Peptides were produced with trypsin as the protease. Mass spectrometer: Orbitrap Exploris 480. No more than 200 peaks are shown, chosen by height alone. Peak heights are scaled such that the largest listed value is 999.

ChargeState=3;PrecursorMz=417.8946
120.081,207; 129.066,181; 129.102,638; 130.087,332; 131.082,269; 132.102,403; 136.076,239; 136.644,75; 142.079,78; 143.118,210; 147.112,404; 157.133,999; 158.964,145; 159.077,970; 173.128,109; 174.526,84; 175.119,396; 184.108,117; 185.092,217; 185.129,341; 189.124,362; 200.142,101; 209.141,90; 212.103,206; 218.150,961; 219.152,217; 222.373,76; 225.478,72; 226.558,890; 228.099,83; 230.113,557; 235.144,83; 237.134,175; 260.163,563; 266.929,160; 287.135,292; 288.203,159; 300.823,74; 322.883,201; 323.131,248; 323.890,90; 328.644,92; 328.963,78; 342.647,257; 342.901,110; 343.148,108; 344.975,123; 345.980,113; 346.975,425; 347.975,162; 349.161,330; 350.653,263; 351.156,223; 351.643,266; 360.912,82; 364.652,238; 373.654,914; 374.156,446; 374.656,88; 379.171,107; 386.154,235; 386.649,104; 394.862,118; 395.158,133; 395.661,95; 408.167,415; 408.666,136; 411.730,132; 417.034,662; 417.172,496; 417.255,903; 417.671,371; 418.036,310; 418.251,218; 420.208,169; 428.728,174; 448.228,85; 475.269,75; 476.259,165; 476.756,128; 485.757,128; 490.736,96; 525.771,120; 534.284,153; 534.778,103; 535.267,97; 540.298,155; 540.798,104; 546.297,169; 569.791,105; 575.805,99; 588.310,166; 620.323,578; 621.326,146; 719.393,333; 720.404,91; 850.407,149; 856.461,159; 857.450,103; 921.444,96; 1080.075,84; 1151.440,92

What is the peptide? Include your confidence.
* IAPNHVSISDAK: high

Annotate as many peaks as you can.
[(147.112, "y1"), (218.150, "y2"), (420.208, "y4"), (620.323, "y6"), (856.461, "y8"), (428.728, "y8^2+"), (485.757, "y9^2+"), (534.284, "y10^2+"), (569.791, "y11^2+"), (185.129, "b2"), (719.393, "b7"), (129.102, "y1-18"), (130.087, "y1-17"), (525.771, "y10-17^2+"), (157.133, "a2"), (349.161, "int. PNH"), (448.228, "int. PNHV"), (219.152, "y2 isotope"), (621.326, "y6 isotope")]

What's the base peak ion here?
m/z 157.133 is labelled a2, which refers to the first 2 residues (IA), charge 1+, minus CO.